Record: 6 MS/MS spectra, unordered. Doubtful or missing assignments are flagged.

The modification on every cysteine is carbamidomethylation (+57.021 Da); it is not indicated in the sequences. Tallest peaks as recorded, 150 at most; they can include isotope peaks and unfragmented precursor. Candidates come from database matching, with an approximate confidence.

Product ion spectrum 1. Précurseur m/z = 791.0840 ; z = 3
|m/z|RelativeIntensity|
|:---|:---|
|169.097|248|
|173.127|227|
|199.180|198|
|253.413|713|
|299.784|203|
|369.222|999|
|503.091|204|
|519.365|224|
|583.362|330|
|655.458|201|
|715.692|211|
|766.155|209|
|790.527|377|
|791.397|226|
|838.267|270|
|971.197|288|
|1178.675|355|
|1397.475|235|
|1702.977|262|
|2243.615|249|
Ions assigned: 369.222 [y3]; 583.362 [y5]; 1178.675 [y11]
Proposed peptide: YSPDMLELMLPAISNLTLPPR
Confidence: 60%
Alternatives: none close

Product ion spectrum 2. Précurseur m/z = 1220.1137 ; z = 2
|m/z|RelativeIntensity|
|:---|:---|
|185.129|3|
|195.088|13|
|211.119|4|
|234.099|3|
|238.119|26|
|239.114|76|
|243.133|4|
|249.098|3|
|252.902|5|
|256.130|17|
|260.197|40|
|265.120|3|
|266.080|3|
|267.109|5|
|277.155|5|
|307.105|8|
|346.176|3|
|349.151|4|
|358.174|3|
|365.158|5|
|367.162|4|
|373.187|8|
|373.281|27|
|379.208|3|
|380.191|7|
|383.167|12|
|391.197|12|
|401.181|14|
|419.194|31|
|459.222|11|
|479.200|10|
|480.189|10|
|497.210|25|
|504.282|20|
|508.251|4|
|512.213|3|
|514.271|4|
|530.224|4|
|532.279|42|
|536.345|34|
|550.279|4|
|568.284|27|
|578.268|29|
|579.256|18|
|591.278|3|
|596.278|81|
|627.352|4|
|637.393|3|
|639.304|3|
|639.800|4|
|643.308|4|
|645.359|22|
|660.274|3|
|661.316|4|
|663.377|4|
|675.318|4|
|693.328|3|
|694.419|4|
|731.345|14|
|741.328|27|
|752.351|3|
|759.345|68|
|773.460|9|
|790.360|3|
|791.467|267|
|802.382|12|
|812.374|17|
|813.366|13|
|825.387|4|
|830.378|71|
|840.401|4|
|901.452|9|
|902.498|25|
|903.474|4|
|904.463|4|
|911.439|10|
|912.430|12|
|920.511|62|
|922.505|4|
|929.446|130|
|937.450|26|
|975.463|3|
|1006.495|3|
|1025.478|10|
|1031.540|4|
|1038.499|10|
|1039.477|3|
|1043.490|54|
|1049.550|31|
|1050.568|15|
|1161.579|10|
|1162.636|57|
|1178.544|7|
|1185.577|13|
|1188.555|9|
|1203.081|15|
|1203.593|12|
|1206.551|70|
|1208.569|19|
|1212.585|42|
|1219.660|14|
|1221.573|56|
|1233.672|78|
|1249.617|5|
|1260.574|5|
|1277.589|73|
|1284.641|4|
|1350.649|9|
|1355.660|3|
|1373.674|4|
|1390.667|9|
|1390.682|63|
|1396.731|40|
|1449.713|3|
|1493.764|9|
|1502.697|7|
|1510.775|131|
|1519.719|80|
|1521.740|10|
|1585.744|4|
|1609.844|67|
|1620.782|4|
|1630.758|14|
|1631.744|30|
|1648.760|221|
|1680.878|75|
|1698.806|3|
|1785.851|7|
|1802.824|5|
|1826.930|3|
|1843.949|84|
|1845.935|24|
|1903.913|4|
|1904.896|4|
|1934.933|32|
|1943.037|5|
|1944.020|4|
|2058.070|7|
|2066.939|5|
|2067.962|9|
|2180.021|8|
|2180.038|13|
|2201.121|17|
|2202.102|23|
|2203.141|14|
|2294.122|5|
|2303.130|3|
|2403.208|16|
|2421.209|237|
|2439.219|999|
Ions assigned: 185.129 [int(AL)]; 211.119 [a2]; 238.119 [int(PGT-H2O)]; 239.114 [b2]; 243.133 [int(LE)]; 256.130 [int(PGT)]; 260.197 [y2]; 265.120 [int(TY)]; 277.155 [int(YI)]; 349.151 [int(NYA)]; 358.174 [int(GSNV)]; 365.158 [b4-H2O]; 373.281 [y3]; 383.167 [b4]; 419.194 [int(PGTY)]; 479.200 [b5-H2O]; 497.210 [b5]; 532.279 [int(PGTYI)]; 536.345 [y4]; 568.284 [a6]; 578.268 [b6-H2O]; 579.256 [b6-NH3]; 596.278 [b6]; 637.393 [y5]; 639.304 [b12++]; 639.800 [b12++ 13C]; 645.359 [int(PGTYIL)]; 694.419 [y6]; 731.345 [a7]; 741.328 [b7-H2O]; 759.345 [b7]; 773.460 [y7-H2O]; 791.467 [y7]; 802.382 [a8]; 812.374 [b8-H2O]; 830.378 [b8]; 901.452 [a9]; 902.498 [y8-H2O]; 903.474 [y8-NH3]; 911.439 [b9-H2O]; 920.511 [y8]; 929.446 [b9]; 1025.478 [b10-H2O]; 1031.540 [y9-H2O]; 1043.490 [b10]; 1049.550 [y9]; 1162.636 [y10]; 1206.551 [b11]; 1233.672 [y11]; 1260.574 [b12-NH3]; 1277.589 [b12]; 1390.682 [b13]; 1396.731 [y12]; 1493.764 [y13-NH3]; 1502.697 [b14-NH3]; 1510.775 [y13]; 1519.719 [b14]; 1609.844 [y14]; 1630.758 [b15-H2O]; 1631.744 [b15-NH3]; 1648.760 [b15]; 1680.878 [y15]; 1802.824 [b17]; 1826.930 [y16-NH3]; 1843.949 [y16]; 2066.939 [b19]; 2180.038 [b20]; 2201.121 [y20]; 2439.219 [p]
Proposed peptide: HTGSNVYAVNYALEEPGTYILK
Confidence: 99%
Alternatives: none close

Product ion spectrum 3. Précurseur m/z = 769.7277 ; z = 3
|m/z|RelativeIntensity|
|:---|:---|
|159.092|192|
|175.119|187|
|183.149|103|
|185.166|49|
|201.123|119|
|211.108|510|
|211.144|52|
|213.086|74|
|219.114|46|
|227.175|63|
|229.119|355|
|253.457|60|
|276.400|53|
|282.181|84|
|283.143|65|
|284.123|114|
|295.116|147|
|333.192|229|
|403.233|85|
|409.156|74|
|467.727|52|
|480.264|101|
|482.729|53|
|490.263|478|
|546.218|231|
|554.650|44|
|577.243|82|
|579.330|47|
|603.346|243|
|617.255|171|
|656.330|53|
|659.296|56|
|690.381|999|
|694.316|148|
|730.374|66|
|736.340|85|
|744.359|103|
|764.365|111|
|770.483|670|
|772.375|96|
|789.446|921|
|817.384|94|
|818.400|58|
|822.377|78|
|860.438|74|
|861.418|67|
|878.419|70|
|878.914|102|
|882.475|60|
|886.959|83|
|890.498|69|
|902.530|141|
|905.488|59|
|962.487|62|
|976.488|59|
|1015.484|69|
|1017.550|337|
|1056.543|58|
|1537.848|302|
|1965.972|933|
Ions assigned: 175.119 [y1]; 201.123 [int(SI)]; 213.086 [int(PD)]; 219.114 [int(AF)]; 229.119 [int(DI)]; 282.181 [int(PAI)]; 284.123 [int(APD)]; 295.116 [b2]; 403.233 [y3]; 409.156 [b3]; 490.263 [y4]; 546.218 [int(PDAFD)]; 577.243 [b5]; 603.346 [y5]; 690.381 [y6]; 772.375 [b7-NH3]; 789.446 [y7]; 860.438 [b8]; 902.530 [y8]; 1017.550 [y9]
Proposed peptide: YMNPAIVAPDAFDIVSISVER
Confidence: 99%
Alternatives: none close

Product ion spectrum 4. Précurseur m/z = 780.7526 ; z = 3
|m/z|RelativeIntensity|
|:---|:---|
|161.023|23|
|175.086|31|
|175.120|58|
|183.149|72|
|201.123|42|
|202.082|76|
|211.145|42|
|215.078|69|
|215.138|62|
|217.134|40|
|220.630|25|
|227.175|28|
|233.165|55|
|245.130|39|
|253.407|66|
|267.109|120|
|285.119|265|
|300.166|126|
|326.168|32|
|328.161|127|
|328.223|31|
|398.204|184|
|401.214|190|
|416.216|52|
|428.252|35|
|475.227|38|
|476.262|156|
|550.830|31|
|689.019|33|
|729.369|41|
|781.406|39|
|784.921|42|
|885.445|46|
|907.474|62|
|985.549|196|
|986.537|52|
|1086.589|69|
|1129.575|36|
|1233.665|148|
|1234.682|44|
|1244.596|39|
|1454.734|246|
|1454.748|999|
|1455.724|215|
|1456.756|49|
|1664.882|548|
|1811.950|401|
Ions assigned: 175.120 [y1]; 183.149 [int(PL-CO)]; 201.123 [int(LS)]; 202.082 [b2]; 211.145 [int(PL)]; 215.138 [int(TI)]; 217.134 [int(FP-CO)]; 227.175 [int(II)]; 245.130 [int(FP)]; 285.119 [b3-H2O]; 326.168 [int(PID)]; 328.223 [int(TII)]; 398.204 [b4-H2O]; 401.214 [y3]; 416.216 [b4]; 885.445 [y7]; 1129.575 [y9]; 1244.596 [y10]; 1454.748 [y12]; 1664.882 [y14]; 1811.950 [y15]
Proposed peptide: NSTIIFPLPIDMLSHFLPER
Confidence: 99%
Alternatives: none close

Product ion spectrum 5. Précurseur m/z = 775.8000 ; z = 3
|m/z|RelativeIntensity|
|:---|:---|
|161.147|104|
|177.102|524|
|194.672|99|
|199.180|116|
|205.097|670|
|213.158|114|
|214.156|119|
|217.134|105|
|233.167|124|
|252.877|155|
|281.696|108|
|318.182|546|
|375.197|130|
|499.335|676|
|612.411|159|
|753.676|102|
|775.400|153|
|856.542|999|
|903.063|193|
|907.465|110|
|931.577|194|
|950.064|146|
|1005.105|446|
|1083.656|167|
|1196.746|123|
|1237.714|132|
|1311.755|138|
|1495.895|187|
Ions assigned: 177.102 [a2]; 205.097 [b2]; 213.158 [int(LV)]; 318.182 [b3]; 499.335 [y4]; 612.411 [y5]; 856.542 [y7]; 1083.656 [y9]; 1196.746 [y10]
Proposed peptide: GFLFGPLVALNLNLPFIPVRK
Confidence: 90%
Alternatives: none close

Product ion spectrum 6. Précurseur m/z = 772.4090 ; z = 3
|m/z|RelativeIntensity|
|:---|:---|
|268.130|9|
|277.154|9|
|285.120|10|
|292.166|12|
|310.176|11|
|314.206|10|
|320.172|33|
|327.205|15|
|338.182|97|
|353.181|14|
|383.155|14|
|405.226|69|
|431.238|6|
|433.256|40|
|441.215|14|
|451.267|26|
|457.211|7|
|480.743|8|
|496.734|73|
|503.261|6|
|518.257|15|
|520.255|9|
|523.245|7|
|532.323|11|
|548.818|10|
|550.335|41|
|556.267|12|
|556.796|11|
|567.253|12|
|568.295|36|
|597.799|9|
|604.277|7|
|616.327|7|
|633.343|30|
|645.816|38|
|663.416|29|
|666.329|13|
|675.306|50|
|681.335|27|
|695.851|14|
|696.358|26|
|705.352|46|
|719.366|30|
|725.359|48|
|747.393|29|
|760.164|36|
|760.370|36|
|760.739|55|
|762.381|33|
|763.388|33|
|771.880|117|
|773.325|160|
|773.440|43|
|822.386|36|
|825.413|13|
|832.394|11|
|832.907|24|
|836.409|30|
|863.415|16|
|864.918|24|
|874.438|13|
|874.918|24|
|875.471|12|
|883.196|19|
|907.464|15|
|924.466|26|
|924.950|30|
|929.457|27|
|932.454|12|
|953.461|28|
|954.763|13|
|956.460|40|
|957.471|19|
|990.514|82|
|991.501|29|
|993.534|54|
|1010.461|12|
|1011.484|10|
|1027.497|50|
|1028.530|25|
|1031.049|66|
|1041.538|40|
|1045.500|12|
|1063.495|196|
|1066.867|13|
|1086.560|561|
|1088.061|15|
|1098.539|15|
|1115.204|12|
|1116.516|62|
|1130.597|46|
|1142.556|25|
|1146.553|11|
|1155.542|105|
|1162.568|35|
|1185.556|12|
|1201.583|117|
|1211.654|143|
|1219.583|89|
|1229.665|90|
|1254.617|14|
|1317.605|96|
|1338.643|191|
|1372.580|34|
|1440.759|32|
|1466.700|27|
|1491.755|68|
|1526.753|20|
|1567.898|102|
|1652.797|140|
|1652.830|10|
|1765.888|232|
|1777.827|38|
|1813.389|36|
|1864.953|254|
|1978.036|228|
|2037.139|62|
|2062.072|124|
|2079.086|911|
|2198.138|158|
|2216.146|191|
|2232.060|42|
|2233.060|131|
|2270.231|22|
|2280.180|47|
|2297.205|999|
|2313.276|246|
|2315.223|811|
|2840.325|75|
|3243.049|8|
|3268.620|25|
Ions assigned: 314.206 [int(TIV)]; 320.172 [b3-H2O]; 338.182 [b3]; 405.226 [y3]; 433.256 [b4-H2O]; 451.267 [b4]; 520.255 [y4]; 532.323 [b5-H2O]; 548.818 [b10-H2O++]; 550.335 [b5]; 633.343 [y5]; 663.416 [b6]; 762.381 [y6]; 874.438 [y15-H2O++]; 875.471 [y7]; 924.466 [y16-NH3++]; 1031.049 [y18-H2O++]; 1086.560 [y9]; 1201.583 [y10]; 1211.654 [b11-H2O]; 1229.665 [b11]; 1338.643 [y11]; 1440.759 [b13]; 1466.700 [y12]; 1652.797 [y14]; 1765.888 [y15]; 1864.953 [y16]; 1978.036 [y17]; 2062.072 [y18-NH3]; 2079.086 [y18]; 2198.138 [y19-H2O]; 2216.146 [y19]; 2315.223 [p]
Proposed peptide: VHTIVISVQHDPNIELDVMR
Confidence: 99%
Alternatives: none close

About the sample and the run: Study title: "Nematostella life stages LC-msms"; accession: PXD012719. Taxonomy: Nematostella vectensis. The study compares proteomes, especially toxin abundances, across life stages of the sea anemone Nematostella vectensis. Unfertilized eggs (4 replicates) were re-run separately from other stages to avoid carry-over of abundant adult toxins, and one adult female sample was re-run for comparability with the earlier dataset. Cleaved with trypsin. Which instrument? Q Exactive. Where isotope peaks gave a fragment's charge, it was converted to its singly charged m/z.